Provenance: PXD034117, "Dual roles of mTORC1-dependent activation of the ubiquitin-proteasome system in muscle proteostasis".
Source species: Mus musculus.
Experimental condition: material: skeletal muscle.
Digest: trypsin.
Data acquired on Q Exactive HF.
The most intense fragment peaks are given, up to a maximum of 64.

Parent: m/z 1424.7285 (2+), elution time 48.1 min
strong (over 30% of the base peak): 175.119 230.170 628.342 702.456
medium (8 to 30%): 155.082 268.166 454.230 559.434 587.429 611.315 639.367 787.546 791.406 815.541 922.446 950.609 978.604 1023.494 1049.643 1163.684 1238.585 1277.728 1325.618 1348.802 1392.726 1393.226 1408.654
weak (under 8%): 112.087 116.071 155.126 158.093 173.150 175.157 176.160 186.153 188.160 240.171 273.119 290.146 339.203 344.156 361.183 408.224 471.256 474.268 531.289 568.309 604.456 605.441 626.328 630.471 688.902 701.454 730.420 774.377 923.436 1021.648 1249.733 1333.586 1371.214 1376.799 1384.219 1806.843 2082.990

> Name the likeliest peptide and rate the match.
(tmt)-K(tmt)DLYANNVM(ox)SGGTTMYPGIADR (confident, 99%)

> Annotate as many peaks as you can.
| m/z | ion |
|---|---|
| 702.46 | b2 |
| 175.12 | y1 |
| 230.17 | tag ion |
| 628.34 | y6 |
| 587.43 | b1 |
| 978.60 | b4 |
| 815.54 | b3 |
| 1393.23 | prec-64(2+) iso1 |
| 950.61 | a4 |
| 1277.73 | b7 |
| 559.43 | a1 |
| 1163.68 | b6 |
| 1348.80 | a8 |
| 611.32 | y6-17 |
| 1238.59 | y12 |
| 1049.64 | b5 |
| 1392.73 | prec-64(2+) |
| 791.41 | y7 |
| 787.55 | a3 |
| 922.45 | y8 |
| 155.08 | int. PG |
| 454.23 | int. PGIAD |
| 1023.49 | y9 |
| 268.17 | int. PGI |
| 1325.62 | y13 |
| 1408.65 | y14-64 |
| 158.09 | y1-17 |
| 1376.80 | b8 |
| 361.18 | y3 |
| 339.20 | int. PGIA |
| 112.09 | imm. R-17 |
| 1249.73 | a7 |
| 290.15 | y2 |
| 774.38 | y7-17 |
| 531.29 | y5 |
| 1021.65 | a5 |
| 273.12 | y2-17 |
| 1806.84 | y18-64 |
| 474.27 | y4 |
| 344.16 | y3-17 |
| 2082.99 | y20-64 |

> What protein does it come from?
Actin, alpha skeletal muscle (Acta1, P68134), residues 293 to 314.

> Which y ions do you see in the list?
y1, y2, y3, y4, y5, y6, y7, y8, y9, y12 and y13.

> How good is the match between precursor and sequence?
Referenced to the computed m/z of 1424.7223, the error is +4.3 ppm.